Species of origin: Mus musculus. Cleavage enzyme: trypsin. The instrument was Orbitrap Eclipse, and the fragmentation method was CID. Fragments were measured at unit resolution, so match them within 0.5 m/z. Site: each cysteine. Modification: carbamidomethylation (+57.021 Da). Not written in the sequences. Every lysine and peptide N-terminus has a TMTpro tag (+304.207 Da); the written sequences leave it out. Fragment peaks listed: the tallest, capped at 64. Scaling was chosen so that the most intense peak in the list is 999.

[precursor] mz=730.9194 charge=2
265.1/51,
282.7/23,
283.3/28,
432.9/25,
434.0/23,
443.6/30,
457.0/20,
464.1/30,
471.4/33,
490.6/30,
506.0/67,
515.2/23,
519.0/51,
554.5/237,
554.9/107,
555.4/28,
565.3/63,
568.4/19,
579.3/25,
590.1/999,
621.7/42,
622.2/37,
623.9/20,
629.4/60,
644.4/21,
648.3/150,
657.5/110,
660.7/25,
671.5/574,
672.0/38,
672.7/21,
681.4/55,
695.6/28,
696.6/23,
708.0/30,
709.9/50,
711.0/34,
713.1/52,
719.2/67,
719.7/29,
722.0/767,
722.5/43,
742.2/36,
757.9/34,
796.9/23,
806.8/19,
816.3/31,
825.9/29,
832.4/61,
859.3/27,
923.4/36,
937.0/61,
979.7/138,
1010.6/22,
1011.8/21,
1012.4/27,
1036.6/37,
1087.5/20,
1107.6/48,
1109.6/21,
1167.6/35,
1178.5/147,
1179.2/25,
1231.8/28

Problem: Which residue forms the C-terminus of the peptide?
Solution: Threonine [T].

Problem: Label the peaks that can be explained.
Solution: y2-H2O+ (265.1); y5-H2O+ (464.1); p-H2O++ (722.0); y7+ (742.2); b5+ (832.4); b6+ (979.7); b7+ (1036.6); b8+ (1107.6); b9+ (1178.5)

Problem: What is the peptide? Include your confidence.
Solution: ISTILFGAAYT
Confidence: high

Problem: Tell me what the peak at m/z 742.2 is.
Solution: The ion observed at m/z 742.2 is y7+. It represents the last 7 residues (LFGAAYT), charge 1+.

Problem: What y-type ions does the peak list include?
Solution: y7.

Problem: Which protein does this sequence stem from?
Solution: Aminopeptidase B (Rnpep, Q8VCT3), residues 358 to 368.